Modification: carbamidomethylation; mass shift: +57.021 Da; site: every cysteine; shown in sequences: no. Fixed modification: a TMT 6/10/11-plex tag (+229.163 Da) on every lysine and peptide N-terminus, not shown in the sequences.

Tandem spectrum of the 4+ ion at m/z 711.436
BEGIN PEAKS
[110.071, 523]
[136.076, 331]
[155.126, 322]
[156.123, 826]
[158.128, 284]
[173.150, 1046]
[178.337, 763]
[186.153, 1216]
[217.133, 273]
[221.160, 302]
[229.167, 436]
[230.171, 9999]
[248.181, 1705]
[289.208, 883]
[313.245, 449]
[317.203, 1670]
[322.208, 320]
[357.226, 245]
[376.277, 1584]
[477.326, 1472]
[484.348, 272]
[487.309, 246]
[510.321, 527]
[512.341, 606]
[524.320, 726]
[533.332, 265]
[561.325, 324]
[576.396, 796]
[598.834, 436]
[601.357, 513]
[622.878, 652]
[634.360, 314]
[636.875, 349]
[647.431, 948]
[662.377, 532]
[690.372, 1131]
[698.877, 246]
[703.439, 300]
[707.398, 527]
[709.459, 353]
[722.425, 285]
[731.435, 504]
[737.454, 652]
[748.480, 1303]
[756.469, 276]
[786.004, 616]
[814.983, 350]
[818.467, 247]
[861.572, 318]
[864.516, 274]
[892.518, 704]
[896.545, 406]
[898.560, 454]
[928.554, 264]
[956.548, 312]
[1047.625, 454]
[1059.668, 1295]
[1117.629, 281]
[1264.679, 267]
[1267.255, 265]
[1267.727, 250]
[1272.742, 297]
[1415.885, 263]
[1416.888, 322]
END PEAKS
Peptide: SPFEKPGAPGKPTITAVTK (prob. 99%)
Modifications: only the fixed ones | Theoretical neutral mass: 2841.7139 Da | Order not shown by the fragments: P2-F3, P6-G7, P9-K11, P12-T13
Fragment annotation:
230.17: tag ion
289.21: a1
317.20: b1
376.28: y1
477.33: y2
512.34: int(KPG)
524.32: b5²⁺
533.33: a3
561.33: b3
576.40: y3
601.36: b7²⁺
636.88: b8²⁺
647.43: y4
662.38: a4
690.37: b4
731.44: int(PFEK)
737.45: int(PGAPGK)
748.48: y5
786.00: y11²⁺
861.57: y6
898.56: y14²⁺
1047.63: b5
1059.67: y8
1272.74: b8

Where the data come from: Sample: Homo sapiens. Sample conditions: material: lower extremity artery. Proteins were subjected to digestion with trypsin. These are HCD spectra acquired on TripleTOF 5600.